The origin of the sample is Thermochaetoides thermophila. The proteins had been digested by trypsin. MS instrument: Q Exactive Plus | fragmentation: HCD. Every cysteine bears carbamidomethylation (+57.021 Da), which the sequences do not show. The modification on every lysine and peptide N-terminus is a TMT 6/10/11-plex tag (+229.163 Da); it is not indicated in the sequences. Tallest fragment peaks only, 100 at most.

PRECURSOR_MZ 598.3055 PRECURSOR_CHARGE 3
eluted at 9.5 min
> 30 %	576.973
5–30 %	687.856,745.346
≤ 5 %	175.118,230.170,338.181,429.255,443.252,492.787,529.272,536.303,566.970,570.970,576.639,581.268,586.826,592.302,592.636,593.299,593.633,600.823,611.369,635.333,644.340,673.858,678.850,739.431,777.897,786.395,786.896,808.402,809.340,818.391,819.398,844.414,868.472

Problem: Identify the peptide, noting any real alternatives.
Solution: LREQEVSESSPM[+15.9949]R - firm, 99%

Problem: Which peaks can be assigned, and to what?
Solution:
175.118,y1 +R
809.340,y7
443.252,b5++
492.787,b6++ +V
536.303,b7++ +S
600.823,b8++ +E
644.340,b9++ +S
687.856,b10++ +S
529.272,y5-CH4SO
745.346,y7-CH4SO
844.414,y8-CH4SO
611.369,b3-NH3
739.431,b4-NH3
868.472,b5-NH3
635.333,b9-H2O++
678.850,b10-H2O++
576.973,precursor-CH4SO+++
592.302,precursor-H2O+++
592.636,precursor-NH3+++
230.170,cleaved tag

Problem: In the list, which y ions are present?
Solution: y1 and y7.

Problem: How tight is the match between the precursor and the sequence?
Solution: The m/z calculates to 598.3069, so the error is -2.3 ppm.

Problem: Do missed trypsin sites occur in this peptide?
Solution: The chain stayed uncut after R2, which makes 1.

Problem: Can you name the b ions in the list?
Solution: b5, b6, b7, b8, b9 and b10.